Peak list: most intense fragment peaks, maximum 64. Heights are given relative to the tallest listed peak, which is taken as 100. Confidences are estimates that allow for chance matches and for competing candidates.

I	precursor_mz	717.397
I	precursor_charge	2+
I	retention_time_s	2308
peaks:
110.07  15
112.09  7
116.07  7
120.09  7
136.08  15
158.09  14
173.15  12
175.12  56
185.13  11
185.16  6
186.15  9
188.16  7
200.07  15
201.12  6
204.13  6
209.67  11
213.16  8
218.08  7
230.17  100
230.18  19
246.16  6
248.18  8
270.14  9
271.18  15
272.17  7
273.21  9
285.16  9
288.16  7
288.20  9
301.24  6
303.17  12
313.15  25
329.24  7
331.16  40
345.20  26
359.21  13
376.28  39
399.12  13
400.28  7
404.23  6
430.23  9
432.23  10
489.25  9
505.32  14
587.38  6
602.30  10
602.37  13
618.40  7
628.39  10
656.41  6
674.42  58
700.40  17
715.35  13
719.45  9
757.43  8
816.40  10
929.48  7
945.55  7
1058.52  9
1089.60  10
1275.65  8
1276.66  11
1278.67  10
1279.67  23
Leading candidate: (tmt)-DSGPETLEK(tmt)
Assignment confidence: 99%
PTMs: a TMT 6/10/11-plex tag on the N-terminus and a TMT 6/10/11-plex tag on K9
Formula: C56[13C]8H106N12[15N]2O22
Backbone bonds with an ion: 7 of 8
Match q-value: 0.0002
Species: Homo sapiens
Order taken from the database: P4-E5
Explained peaks:
tag ion	230.17
y1	376.28
b1	345.20
y2	505.32
b5	715.35
y8	1089.60
b2	432.23
b6	816.40
b8	1058.52
y4	719.45
b3	489.25
b7	929.48
y3	618.40
y6	945.55
a2	404.23

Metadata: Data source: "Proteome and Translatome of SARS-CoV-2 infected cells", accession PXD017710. Sampled organism(s): Homo sapiens. Sample details: run type: fraction series; material: cells; fraction: 1. Proteins were subjected to digestion with trypsin. Peptides were fragmented with HCD and the spectra were recorded on Q Exactive HF.